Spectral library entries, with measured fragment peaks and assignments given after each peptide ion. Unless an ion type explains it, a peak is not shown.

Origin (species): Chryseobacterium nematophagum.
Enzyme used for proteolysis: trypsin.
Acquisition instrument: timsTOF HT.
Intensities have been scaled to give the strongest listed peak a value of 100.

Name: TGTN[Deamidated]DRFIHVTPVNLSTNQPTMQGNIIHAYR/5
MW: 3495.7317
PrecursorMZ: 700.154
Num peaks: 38
330.182 3 y_5++
338.185 4 y_2
409.222 19 y_3
472.262 5 y_8++
511.287 9 int. PVNLS
515.225 4 int. PTMQG
546.280 32 y_4
585.298 3 b_16+++
613.308 7 b_11-H2O++
622.311 18 b_11++
643.817 4 y_11-NH3++
659.363 24 y_5
691.846 6 y_12-H2O++
692.350 7 y_12-NH3++
720.381 6 b_13++
768.890 4 b_14-NH3++
772.448 8 y_6
878.441 10 a_8
906.439 10 b_8
919.442 3 b_17-NH3++
943.511 19 y_8
1043.488 16 b_9
1071.581 8 y_9
1142.566 13 b_10
1202.600 12 y_10
1243.600 22 b_11
1400.712 100 y_12
1411.733 7 a_13
1439.725 16 b_13
1510.770 8 y_13-H2O
1511.739 11 y_13-NH3
1525.773 9 a_14
1553.769 77 b_14
1666.849 25 b_15
1735.870 12 b_16-H2O
1753.884 19 b_16
1854.940 7 b_17
1950.984 12 b_18-H2O
Certainty: fairly high

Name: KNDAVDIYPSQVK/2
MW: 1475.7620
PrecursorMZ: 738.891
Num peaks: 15
358.172 1 b_3
429.212 1 b_4
528.279 3 b_5
558.327 7 y_5
643.304 3 b_6
721.390 6 y_6
756.390 4 b_7
834.475 3 y_7
919.454 5 b_8
949.500 6 y_8
1048.570 3 y_9
1119.606 2 y_10
1234.633 2 y_11
1348.675 2 y_12
1476.775 100 precursor
Certainty: high

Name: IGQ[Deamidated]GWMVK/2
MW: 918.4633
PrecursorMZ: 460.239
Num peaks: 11
244.092 1 int. GQ[Deamidated]G
244.109 1 int. GW
373.149 2 int. Q[Deamidated]GW
375.147 4 int. GWM
377.221 6 y_3
430.173 4 int. GQ[Deamidated]GW
504.194 4 int. Q[Deamidated]GWM
563.296 2 y_4
620.326 14 y_5
749.364 8 y_6
806.387 100 y_7
Certainty: high